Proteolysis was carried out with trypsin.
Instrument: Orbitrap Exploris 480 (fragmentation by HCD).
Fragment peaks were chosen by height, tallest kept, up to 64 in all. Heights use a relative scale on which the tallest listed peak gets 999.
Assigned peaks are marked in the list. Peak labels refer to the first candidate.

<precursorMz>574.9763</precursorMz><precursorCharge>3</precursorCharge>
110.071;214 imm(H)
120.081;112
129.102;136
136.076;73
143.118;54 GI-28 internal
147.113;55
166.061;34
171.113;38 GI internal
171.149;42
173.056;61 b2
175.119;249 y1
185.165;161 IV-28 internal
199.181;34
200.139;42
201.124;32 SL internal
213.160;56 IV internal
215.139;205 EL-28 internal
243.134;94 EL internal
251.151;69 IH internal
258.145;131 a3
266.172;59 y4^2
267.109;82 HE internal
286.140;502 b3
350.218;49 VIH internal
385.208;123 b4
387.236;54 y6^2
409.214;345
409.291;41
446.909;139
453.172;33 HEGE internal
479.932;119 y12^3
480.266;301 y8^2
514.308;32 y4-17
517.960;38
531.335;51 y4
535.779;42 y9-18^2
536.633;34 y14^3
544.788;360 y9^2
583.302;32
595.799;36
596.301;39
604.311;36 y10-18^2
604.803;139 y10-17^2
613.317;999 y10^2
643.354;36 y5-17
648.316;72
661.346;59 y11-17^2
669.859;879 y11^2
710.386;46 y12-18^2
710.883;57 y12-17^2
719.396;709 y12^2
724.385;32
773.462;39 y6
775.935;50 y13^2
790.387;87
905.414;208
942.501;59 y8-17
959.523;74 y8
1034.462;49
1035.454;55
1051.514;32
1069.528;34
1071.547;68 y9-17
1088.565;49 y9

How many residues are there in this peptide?
A total of 15 residues.

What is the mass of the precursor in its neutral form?
Result 1721.907 Da; calc: (m/z − 1.00728) × 3.

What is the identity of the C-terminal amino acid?
R, arginine.

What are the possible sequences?
1) DGIVIHEGELESLRR - 99%